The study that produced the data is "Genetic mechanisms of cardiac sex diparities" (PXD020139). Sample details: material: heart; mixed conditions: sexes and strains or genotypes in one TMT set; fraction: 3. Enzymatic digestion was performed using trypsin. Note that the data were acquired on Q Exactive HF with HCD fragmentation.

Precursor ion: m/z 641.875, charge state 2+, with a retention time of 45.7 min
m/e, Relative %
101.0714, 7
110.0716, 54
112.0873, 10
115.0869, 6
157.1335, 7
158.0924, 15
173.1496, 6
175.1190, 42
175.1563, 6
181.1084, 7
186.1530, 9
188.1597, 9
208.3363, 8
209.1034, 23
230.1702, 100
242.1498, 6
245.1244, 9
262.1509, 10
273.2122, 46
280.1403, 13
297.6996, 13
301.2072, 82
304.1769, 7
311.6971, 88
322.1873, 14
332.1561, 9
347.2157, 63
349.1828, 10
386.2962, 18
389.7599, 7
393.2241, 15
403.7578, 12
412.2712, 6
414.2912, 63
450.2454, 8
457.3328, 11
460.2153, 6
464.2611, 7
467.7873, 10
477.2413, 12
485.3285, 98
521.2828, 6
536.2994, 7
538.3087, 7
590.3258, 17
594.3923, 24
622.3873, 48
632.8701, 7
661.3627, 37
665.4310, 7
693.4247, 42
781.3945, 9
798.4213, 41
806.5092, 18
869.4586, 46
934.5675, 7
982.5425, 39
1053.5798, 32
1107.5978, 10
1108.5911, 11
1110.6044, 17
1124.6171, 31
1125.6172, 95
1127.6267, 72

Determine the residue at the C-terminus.
Arginine, symbol R.

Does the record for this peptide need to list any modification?
Yes; a TMT 6/10/11-plex tag on the N-terminus.

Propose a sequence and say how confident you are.
* (tmt)-ALAHALQSSR: 0.99

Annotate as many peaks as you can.
101.0714 (Imm-Q), 110.0716 (Imm-H), 112.0873 (Imm-R-NH3), 158.0924 (y1-NH3), 175.1190 (y1), 181.1084 (int AH-CO), 209.1034 (int AH), 230.1702 (tag ion), 242.1498 (int LQ), 245.1244 (y2-NH3), 262.1509 (y2), 273.2122 (a1), 280.1403 (int AHA), 301.2072 (b1), 322.1873 (int LAH), 332.1561 (y3-NH3), 347.2157 (b5++), 349.1828 (y3), 386.2962 (a2), 393.2241 (int LAHA), 403.7578 (b6++), 414.2912 (b2), 450.2454 (int HALQ), 457.3328 (a3), 460.2153 (y4-NH3), 467.7873 (b7++), 477.2413 (y4), 485.3285 (b3), 590.3258 (y5), 594.3923 (a4), 622.3873 (b4), 632.8701 (precursor-H2O++), 661.3627 (y6), 665.4310 (a5), 693.4247 (b5), 781.3945 (y7-NH3), 798.4213 (y7), 806.5092 (b6), 869.4586 (y8), 934.5675 (b7), 982.5425 (y9)

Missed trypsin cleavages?
It has none.

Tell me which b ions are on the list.
b1, b2, b3, b4, b5, b6 and b7.